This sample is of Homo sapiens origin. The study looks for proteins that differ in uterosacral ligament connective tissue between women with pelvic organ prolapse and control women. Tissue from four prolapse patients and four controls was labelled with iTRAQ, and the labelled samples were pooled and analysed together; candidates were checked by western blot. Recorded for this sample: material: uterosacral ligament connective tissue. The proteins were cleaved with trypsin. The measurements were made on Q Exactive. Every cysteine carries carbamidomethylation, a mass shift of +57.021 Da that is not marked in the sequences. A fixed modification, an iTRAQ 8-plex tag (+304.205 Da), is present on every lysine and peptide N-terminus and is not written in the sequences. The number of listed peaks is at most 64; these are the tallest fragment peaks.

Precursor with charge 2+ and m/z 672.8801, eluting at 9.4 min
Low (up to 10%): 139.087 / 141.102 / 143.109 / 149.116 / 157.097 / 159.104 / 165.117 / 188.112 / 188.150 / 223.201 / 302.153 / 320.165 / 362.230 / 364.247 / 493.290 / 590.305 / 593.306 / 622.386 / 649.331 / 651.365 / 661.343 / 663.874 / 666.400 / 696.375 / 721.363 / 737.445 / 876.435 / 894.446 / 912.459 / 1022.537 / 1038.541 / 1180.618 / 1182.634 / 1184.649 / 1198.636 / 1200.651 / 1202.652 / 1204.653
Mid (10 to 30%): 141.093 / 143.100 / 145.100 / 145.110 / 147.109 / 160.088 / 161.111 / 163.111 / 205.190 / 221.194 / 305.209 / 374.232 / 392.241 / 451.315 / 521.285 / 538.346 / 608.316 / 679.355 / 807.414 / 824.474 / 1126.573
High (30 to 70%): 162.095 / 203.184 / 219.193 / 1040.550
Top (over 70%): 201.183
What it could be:
- SESAQSK [very high]
Modifications: only the fixed ones; Molecular formula: C42[13C]14H97N15[15N]2O20; Theoretical neutral mass: 1343.7506 Da; Precursor error: -3.7 ppm; Bond coverage: 6 of 6; Observed mass: 1343.746 Da; Order not fixed by the main ion series: none
Peak assignments: 392.241 -> b1, 521.285 -> b2, 451.315 -> y1, 807.414 -> b5, 608.316 -> b3, 679.355 -> b4, 538.346 -> y2, 305.209 -> whole tag, 824.474 -> y5, 590.305 -> b3-H2O, 661.343 -> b4-H2O, 493.290 -> a2, 894.446 -> b6, 737.445 -> y4, 663.874 -> parent-H2O++, 876.435 -> b6-H2O, 666.400 -> y3, 364.247 -> a1